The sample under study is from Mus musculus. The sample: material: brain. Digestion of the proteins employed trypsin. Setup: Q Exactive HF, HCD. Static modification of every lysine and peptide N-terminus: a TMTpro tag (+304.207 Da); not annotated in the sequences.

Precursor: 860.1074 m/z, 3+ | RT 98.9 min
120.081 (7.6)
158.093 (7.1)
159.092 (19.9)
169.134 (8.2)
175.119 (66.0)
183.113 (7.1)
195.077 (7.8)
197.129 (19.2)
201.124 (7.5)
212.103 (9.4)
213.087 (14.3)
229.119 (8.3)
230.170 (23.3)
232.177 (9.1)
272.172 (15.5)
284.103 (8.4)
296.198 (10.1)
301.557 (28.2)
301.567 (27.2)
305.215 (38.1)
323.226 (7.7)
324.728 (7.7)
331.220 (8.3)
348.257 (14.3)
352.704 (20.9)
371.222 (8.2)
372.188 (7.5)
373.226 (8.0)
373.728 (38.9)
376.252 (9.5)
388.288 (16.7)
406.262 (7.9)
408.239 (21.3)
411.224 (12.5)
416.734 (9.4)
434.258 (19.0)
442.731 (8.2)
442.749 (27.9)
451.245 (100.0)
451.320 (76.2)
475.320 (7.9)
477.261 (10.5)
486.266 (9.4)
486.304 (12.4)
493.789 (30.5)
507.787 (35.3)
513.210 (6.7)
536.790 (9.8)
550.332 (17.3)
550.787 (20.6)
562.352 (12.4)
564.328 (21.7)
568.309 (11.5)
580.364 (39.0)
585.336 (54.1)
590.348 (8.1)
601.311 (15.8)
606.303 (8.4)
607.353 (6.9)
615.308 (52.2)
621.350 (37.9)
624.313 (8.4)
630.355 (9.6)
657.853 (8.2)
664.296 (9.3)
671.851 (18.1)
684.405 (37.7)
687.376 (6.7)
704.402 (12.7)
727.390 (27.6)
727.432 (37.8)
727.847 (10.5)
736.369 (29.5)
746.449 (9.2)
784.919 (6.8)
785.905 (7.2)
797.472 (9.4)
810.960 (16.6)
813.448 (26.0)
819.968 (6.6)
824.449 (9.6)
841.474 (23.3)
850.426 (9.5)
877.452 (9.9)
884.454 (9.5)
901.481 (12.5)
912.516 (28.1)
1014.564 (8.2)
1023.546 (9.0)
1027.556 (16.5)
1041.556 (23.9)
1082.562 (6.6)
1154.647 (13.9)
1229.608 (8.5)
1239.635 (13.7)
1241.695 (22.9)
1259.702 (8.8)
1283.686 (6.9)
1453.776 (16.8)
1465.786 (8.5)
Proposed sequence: ENRQS(+79.97)IINPDWNFEK
Match confidence: 99%
Elemental formula: C99[13C]14H175N26[15N]4O36P
Precursor error: +5.0 ppm
Bond coverage: 9 of 14
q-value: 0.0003
Source protein: Vesicle-fusing ATPase (Nsf, P46460)
Residues: 203-217
Observed mass: 2577.300 Da
Ion assignments: 451.32 y1+, 580.36 y2+, 727.43 y3+, 841.47 y4+, 1027.56 y5+, 1239.64 y7+, 434.26 b1+, 704.40 b3+, 352.70 b3++, 416.73 b4++, 562.35 y2-H2O+, 824.45 y4-NH3+, 687.38 b3-NH3+, 901.48 b5-H3PO4+, 451.25 b5-H3PO4++, 1014.56 b6-H3PO4+, 507.79 b6-H3PO4++, 564.33 b7-H3PO4++, 1241.70 b8-H3PO4+, 621.35 b8-H3PO4++, 1453.78 b10-H3PO4+, 727.39 b10-H3PO4++, 877.45 b12-H3PO4++, 406.26 a1+, 513.21 internal NPDW, 120.08 immonium F, 159.09 immonium W, 305.22 tag ion